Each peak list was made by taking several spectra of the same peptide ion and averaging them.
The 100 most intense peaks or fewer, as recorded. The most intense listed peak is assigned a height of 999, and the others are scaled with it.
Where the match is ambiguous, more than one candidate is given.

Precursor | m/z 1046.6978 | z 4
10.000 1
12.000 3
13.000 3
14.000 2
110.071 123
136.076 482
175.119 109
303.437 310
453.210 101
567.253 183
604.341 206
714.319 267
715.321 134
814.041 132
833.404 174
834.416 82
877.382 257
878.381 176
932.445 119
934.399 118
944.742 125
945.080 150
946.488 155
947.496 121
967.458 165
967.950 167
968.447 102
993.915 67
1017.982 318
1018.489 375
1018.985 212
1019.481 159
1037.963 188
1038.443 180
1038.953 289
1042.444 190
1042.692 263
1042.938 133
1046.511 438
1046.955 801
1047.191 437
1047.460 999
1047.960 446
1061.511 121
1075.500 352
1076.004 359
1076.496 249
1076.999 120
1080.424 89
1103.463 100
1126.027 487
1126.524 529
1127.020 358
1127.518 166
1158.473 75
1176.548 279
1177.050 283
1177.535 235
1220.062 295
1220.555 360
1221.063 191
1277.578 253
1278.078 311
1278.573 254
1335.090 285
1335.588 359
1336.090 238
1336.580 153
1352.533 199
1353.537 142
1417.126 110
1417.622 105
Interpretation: VDTHNFYGTDSDYDDSTTDTATMRFEHDINDNTTIR (near certain, 99%)
Chemical formula: C174H255N49O70S | From protein: Catecholate siderophore receptor Fiu (fiu, P75780) | Order taken from the database: V1-H4, T9-D12, A21-H27, N30-D31, N32-I35
Fragment matches: 110.071 H immonium, 136.076 Y immonium, 175.119 y1, 453.210 b4, 567.253 b5, 604.341 y5, 714.319 b6, 715.321 b6+i, 833.404 y7, 834.416 y7+i, 877.382 b7, 878.381 b7+i, 934.399 b8, 944.742 y24^3, 945.080 y24^3+i, 946.488 y8, 947.496 y8+i, 967.458 y16^2, 967.950 y16^2+i, 968.447 y16^2+2i, 1017.982 y17^2, 1018.489 y17^2+i, 1018.985 y17^2+2i, 1019.481 y17^2+3i, 1042.444 prec-17^4, 1042.692 prec-17^4+i, 1042.938 prec-17^4+2i, 1061.511 y9, 1075.500 y18^2, 1076.004 y18^2+i, 1076.496 y18^2+2i, 1076.999 y18^2+3i, 1126.027 y19^2, 1126.524 y19^2+i, 1127.020 y19^2+2i, 1127.518 y19^2+3i, 1176.548 y20^2, 1177.050 y20^2+i, 1177.535 y20^2+2i, 1220.062 y21^2, 1220.555 y21^2+i, 1221.063 y21^2+2i, 1277.578 y22^2, 1278.078 y22^2+i, 1278.573 y22^2+2i, 1335.090 y23^2, 1335.588 y23^2+i, 1336.090 y23^2+2i, 1336.580 y23^2+3i, 1352.533 b12, 1353.537 b12+i

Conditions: Species: Escherichia coli. These are HCD spectra.